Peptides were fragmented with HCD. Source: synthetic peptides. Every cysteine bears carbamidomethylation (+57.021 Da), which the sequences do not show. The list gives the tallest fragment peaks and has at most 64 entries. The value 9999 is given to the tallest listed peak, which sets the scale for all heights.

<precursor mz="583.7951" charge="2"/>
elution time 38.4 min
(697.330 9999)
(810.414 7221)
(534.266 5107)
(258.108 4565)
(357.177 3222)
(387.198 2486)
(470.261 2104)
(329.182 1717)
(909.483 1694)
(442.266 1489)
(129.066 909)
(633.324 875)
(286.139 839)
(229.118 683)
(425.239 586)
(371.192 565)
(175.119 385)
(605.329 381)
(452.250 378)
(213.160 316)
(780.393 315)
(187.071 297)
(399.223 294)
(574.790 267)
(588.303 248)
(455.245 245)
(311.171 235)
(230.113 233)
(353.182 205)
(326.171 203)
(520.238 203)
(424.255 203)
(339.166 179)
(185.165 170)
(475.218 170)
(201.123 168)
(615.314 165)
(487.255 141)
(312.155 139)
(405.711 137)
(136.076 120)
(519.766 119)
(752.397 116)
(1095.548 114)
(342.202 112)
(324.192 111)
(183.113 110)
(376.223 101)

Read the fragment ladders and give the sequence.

For precursor m/z 583.7951 and charge 2+: neutral mass 1165.576 Da.

y fragments, read from the C-terminus, starting with one water and one proton (19.018):
y1 175.119: +156.101 = R
y3 387.198: +212.079 = a gap (could be D + P, in either order)
y4 534.266: +147.068 = F
y5 697.330: +163.064 = Y
y6 810.414: +113.084 = L/I
y7 909.483: +99.069 = V
y? 1095.548: +186.065 = a gap (could be W, or A + D, or E + G, in either order)
Between the last y ion and the whole peptide (MH+): 71.03 = A

b ladder from the N-terminus, baseline proton = 1.007:
b? 129.066: +128.059 = a gap (could be Q, or A + G, in either order)
b? 258.108: +129.042 = E
b? 357.177: +99.069 = V
b? 470.261: +113.084 = L/I
b? 633.324: +163.063 = Y
b? 780.393: +147.069 = F
MH+ less water exceeds the last b ion by 368.18, corresponding to an unresolved gap

Given the precursor mass, the b ion at 129.066 and the y ion at 1095.548 break bonds that are 57.02 apart: G

These singly charged ions give only part of the sequence: AGEVLYF[212.079]R. Any L could be I.

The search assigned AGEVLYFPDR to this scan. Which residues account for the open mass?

PD accounts for the 212.079 gap (calc. 212.080).
Calculated mass 1165.577 Da; observed 1165.576 Da.

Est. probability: 99%
Ion assignments: 697.330 -> y5, 810.414 -> y6, 534.266 -> y4, 258.108 -> b3, 357.177 -> b4, 387.198 -> y3, 470.261 -> b5, 329.182 -> a4, 909.483 -> y7, 442.266 -> a5, 129.066 -> b2, 633.324 -> b6, 286.139 -> int GEV, 229.118 -> int EV, 175.119 -> y1, 605.329 -> a6, 452.250 -> b5-H2O, 213.160 -> int VL, 780.393 -> b7, 187.071 -> int GE, 399.223 -> int GEVL, 574.790 -> precursor-H2O^2, 455.245 -> y7^2, 230.113 -> a3, 339.166 -> b4-H2O, 185.165 -> int VL-CO, 201.123 -> int EV-CO, 615.314 -> b6-H2O, 405.711 -> y6^2, 136.076 -> Y immonium, 519.766 -> y8^2, 752.397 -> a7, 1095.548 -> y9, 342.202 -> int EVL, 324.192 -> int EVL-H2O, 376.223 -> int VLY